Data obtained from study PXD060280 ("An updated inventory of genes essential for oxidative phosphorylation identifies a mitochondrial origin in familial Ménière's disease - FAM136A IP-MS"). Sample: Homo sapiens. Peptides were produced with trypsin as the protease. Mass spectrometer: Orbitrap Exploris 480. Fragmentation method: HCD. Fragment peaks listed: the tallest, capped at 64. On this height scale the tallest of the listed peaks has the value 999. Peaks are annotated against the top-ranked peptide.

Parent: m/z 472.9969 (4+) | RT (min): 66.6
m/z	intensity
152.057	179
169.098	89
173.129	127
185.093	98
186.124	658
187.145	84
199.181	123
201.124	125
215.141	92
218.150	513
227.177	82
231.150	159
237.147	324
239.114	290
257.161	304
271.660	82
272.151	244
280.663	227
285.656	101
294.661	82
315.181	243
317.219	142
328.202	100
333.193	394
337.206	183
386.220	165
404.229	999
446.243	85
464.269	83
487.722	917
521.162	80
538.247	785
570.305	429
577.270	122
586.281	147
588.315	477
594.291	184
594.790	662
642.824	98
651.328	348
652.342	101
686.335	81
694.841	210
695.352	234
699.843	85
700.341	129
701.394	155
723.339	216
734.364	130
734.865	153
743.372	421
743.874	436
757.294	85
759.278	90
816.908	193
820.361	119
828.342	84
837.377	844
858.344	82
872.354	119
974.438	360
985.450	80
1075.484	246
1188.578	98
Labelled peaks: y2 +AK 218.150, y3 +V 317.219, y5 +NM(diox) 594.291, y6 +E 723.339, y7 +N 837.377, y8 +H 974.438, y8++ 487.722, y9 +T 1075.484, y9++ 538.247, y10 +L 1188.578, y10++ 594.790, y11++ +L 651.328, y12++ +S 694.841, y13++ +P 743.372, y14++ +F 816.908, b3 +AGK 257.161, b4 +F 404.229, b6 +PS 588.315, b6++ 294.661, b7 +L 701.394, y2-NH3 201.124, y5-NH3 577.270, y10-NH3++ 586.281, y11-NH3++ 642.824, y12-NH3++ 686.335, y13-H2O++ 734.364, y13-NH3++ 734.865, b4-H2O 386.220, b6-H2O 570.305, b6-H2O++ 285.656, internal PS 185.093, internal GK 186.124, internal LT-CO 187.145, internal LL-CO 199.181, internal LT 215.141, internal LL 227.177, internal TH 239.114, internal GKF 333.193, y13++ 13C 743.874
ID: AGKFPSLLTHNENM(diox)VAK (prob. 85%)
Mods: dioxidation on M14; Molecular formula: C82H133N23O26S; Theoretical neutral mass: 1887.9513 Da; Share of listed intensity explained: 78%; Cleavages seen: 12 of 16; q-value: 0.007; Organism: Homo sapiens; Order taken from the database: A1-K3, N13-M14, A16-K17